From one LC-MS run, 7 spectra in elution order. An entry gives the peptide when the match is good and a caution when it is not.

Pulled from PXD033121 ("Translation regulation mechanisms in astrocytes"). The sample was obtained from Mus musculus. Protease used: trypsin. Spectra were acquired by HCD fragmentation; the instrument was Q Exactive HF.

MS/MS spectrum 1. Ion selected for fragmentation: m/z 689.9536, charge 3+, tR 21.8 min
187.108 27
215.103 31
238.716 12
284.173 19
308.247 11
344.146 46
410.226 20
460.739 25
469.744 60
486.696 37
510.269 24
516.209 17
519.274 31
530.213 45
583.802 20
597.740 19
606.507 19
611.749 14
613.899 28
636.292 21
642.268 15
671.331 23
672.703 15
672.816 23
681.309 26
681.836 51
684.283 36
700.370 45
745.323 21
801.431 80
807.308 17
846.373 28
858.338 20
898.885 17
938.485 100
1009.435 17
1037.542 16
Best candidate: [Formyl]-DEYERHNSYTC[Carbamidomethyl]EATHK [0.35]
Ions assigned: 530.213 is b8++; 486.696 is b7++; 684.283 is precursor-NH3+++; 846.373 is y7; 745.323 is y6; 858.338 is b6; 284.173 is y2; 1009.435 is y8; 611.749 is b9++

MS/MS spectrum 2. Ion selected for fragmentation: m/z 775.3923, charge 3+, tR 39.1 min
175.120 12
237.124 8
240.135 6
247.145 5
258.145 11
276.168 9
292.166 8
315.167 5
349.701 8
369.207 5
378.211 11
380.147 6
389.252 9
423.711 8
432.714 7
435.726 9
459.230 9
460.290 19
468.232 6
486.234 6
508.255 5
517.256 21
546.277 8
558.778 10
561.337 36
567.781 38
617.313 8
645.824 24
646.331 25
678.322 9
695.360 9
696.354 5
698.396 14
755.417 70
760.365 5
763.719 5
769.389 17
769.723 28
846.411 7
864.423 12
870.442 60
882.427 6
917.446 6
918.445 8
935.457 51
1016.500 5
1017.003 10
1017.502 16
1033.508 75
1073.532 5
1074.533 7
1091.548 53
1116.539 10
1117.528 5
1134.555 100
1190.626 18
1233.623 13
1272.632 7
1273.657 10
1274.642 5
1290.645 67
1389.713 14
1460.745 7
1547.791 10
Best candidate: unidentified

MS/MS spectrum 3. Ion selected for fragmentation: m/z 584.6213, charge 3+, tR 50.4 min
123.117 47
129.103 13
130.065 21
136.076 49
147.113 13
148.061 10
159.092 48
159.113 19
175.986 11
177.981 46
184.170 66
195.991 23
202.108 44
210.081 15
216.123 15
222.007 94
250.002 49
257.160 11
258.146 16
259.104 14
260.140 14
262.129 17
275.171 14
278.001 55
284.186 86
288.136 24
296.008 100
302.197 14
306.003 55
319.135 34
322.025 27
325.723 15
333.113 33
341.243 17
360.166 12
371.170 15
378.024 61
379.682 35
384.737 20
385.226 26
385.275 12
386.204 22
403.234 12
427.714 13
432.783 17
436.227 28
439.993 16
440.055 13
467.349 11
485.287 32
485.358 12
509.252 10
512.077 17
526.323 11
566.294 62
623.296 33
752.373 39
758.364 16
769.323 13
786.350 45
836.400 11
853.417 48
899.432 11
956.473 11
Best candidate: SGNIHNYLTWYQQK [0.99]
Elemental formula: C80H114N22O23 | Bond coverage: 10 of 13
Ions assigned: 566.294 is y4; 136.076 is immonium Y; 159.092 is immonium W; 853.417 is y6; 786.350 is b7; 752.373 is y5; 623.296 is b6; 386.204 is y3-NH3; 758.364 is a7; 258.146 is y2-NH3; 259.104 is b3; 275.171 is y2; 129.103 is y1-H2O; 147.113 is y1; 769.323 is b7-NH3; 403.234 is y3; 257.160 is y2-H2O; 899.432 is b8; 836.400 is y6-NH3; 509.252 is b5

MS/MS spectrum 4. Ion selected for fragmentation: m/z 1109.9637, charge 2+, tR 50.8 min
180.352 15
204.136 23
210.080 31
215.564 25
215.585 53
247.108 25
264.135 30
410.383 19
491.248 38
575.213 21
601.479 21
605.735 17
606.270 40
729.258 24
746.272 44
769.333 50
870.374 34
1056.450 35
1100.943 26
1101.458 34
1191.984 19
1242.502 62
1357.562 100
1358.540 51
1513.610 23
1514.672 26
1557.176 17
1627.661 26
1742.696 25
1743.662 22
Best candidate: QYANDNGVDGEWTYDD[Carbamidomethyl]ATK [0.30]; alternatively QYANDNGVDGEWTYDDATK[Carbamidomethyl] [0.05]
The doubt is over which residue is modified.
Ions assigned, taking the likeliest candidate: 1357.562 is y11; 1242.502 is y10; 769.333 is y6; 746.272 is b7-NH3; 606.270 is y5; 491.248 is y4; 1056.450 is y8; 870.374 is y7; 1101.458 is precursor-NH3++; 264.135 is a2; 1627.661 is y14; 1100.943 is precursor-H2O++; 1742.696 is y15; 1513.610 is y13; 575.213 is b5-NH3

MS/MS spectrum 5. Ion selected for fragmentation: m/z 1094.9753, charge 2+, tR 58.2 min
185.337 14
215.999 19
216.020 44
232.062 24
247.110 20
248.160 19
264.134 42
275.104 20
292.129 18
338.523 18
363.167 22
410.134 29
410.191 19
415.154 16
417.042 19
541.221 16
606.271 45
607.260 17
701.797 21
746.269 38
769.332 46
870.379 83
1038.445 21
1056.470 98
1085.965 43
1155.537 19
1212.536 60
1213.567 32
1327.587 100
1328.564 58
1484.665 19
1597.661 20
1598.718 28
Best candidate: QYANDNGVDGVWTYDD[Carbamidomethyl]ATK [0.35]; alternatively QYANDNGVDGVWTYD[Carbamidomethyl]DATK [0.35]
The doubt is over which residue is modified.
Ions assigned, taking the likeliest candidate: 1327.587 is y11; 1056.470 is y8; 870.379 is y7; 1212.536 is y10; 769.332 is y6; 606.271 is y5; 1085.965 is precursor-H2O++; 264.134 is a2; 746.269 is b7-NH3; 363.167 is b3; 1038.445 is y8-H2O; 275.104 is b2-NH3; 248.160 is y2; 1155.537 is y9; 292.129 is b2; 415.154 is internal-ANDN

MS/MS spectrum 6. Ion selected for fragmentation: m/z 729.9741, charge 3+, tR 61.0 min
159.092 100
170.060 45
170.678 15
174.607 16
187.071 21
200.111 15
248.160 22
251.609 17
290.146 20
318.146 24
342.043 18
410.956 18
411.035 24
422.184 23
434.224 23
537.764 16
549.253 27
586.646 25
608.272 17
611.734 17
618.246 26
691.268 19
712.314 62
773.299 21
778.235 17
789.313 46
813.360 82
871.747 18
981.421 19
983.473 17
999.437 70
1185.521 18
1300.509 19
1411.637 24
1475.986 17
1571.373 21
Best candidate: [Delta:H(2)C(2)]-QYANDNGVDGEWTYDDATK [0.90]
Bond coverage: 11 of 18
Ions assigned: 159.092 is immonium W; 813.360 is y7; 999.437 is y8; 712.314 is y6; 789.313 is b7; 549.253 is y5; 618.246 is b5; 318.146 is b2; 434.224 is y4; 248.160 is y2; 187.071 is internal-GE; 290.146 is a2; 1300.509 is y11; 981.421 is y8-H2O; 1185.521 is y10

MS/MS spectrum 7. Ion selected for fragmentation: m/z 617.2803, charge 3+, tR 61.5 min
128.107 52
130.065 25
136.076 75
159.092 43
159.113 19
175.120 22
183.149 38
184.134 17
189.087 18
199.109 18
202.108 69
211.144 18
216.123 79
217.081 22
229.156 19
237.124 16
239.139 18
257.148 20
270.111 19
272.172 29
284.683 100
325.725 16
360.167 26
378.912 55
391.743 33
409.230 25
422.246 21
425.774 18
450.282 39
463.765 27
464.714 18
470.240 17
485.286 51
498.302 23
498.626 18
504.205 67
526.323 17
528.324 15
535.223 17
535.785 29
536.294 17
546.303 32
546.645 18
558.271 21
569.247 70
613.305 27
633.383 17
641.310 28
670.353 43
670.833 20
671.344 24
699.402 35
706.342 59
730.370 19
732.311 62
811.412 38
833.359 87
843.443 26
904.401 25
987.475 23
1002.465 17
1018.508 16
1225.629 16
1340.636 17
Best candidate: [Acetyl]-ITSVDTADTATYYC[Carbamidomethyl]AR [0.85]
Elemental formula: C78H120N20O30S | Bond coverage: 8 of 15
Ions assigned: 833.359 is y6; 136.076 is immonium Y; 569.247 is y4; 732.311 is y5; 128.107 is a1; 641.310 is b6-H2O; 904.401 is y7; 175.120 is y1; 558.271 is b5; 257.148 is b2; 730.370 is b7; 229.156 is a2; 239.139 is b2-H2O